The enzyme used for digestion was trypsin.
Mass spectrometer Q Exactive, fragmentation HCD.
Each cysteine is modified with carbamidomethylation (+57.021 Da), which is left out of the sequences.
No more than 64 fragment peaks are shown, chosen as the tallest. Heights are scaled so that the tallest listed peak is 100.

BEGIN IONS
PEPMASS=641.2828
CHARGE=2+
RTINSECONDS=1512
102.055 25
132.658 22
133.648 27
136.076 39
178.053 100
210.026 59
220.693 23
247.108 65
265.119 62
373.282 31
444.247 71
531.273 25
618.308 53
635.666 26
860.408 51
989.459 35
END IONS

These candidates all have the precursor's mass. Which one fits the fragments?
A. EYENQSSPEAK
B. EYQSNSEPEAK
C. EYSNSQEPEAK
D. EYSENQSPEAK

A.

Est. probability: 99%
Fragment matches:
mz,ion
444.247,y4+
531.273,y5+
618.308,y6+
860.408,y8+
989.459,y9+
102.055,a1+
265.119,a2+
136.076,Y immonium